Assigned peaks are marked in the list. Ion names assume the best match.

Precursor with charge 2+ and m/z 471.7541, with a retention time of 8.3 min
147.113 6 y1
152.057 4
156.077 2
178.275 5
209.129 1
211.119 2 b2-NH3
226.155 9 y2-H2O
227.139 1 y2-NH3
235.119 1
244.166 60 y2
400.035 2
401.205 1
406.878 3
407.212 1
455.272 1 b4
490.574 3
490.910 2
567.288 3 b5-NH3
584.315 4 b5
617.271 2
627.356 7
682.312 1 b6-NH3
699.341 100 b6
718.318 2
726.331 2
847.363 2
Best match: ARINEDPK
Assignment confidence: secure, 99%
Next best: none close
Modifications: none; Formula: C39H67N13O14; Error: +0.6 ppm; Explained intensity: 82%; Cleavages seen: 4 of 7; Observed mass: 941.494 Da; Order not shown by the fragments: A1-N4

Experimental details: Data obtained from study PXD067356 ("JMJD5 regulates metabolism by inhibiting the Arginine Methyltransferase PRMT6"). Species in the dataset: Homo sapiens and Mus musculus. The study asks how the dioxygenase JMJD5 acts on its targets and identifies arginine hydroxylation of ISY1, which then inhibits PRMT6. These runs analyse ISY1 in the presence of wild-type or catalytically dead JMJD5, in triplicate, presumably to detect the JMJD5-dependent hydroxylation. Conditions of this sample: genotype: JMJD5 catalytically dead mutant. Protease for the digest: trypsin. Peptides were fragmented with HCD and the spectra were recorded on Orbitrap Fusion Lumos.